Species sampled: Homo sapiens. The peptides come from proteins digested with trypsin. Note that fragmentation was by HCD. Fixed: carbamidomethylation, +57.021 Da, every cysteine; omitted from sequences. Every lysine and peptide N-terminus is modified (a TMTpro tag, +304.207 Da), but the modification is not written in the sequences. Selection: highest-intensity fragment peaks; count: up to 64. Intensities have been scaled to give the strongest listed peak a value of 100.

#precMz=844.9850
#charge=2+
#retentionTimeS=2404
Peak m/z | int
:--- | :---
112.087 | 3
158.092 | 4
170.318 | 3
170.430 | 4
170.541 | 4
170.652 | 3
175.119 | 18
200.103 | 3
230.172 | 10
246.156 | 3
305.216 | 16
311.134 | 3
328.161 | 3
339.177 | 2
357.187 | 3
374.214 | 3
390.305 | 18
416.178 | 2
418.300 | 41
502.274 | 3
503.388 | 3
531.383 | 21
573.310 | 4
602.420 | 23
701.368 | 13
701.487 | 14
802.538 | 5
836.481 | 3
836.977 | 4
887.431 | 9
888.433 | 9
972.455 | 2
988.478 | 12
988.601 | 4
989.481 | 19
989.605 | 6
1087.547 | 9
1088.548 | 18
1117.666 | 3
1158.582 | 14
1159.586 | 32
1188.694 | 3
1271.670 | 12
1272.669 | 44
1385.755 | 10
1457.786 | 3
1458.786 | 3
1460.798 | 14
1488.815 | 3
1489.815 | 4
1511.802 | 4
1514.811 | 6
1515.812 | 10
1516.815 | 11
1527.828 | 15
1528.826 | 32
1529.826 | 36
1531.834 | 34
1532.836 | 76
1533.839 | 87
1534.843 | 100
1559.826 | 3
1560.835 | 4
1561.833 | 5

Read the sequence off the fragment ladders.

Precursor: m/z 844.9850; charge: 2+; neutral mass: 1687.955 Da.

y ladder from the C-terminus, baseline water + proton = 19.018:
y1 175.119: +156.101 = R
y2 246.156: +71.037 = A
y3 374.214: +128.058 = Q
y4 502.274: +128.060 = Q
y5 573.310: +71.036 = A
y6 701.368: +128.058 = Q
y(n) 887.431: +186.063 = a mass that would fit W, or A + D, or E + G
y(n) 988.478: +101.047 = T
y(n) 1087.547: +99.069 = V
y(n) 1158.582: +71.035 = A
y(n) 1271.670: +113.088 = L/I
Final y -> MH+: 417.29 = L/I with the terminal +304.21

Take a proton (1.007) as the start and read the b series from the N-terminus:
b1 418.300: +417.293 = L/I with the terminal +304.21
b2 531.383: +113.083 = L/I
b3 602.420: +71.037 = A
b4 701.487: +99.067 = V
b5 802.538: +101.051 = T
b(n) 988.601: +186.063 = a mass that would fit W, or A + D, or E + G

Combined: LLAVT<gap 186.063>QAQQAR. These steps give only the mass of each gap. Read L as L or I.

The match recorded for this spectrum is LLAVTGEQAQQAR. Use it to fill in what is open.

- GE: calculated 186.064, observed 186.063
Calculated mass 1687.954 Da; observed 1687.955 Da.

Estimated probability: 0.99
Matched peaks:
  112.087 imm R-NH3
  158.092 y1-NH3
  175.119 y1
  246.156 y2
  305.216 tag ion
  328.161 int. QAQ
  357.187 y3-NH3
  374.214 y3
  390.305 a1
  416.178 int. TGEQ
  418.300 b1
  502.274 y4
  503.388 a2
  531.383 b2
  573.310 y5
  602.420 b3
  701.368 y6
  701.487 b4
  802.538 b5
  887.431 y8
  888.433 y8+i
  988.478 y9
  988.601 b7
  1087.547 y10
  1158.582 y11
  1271.670 y12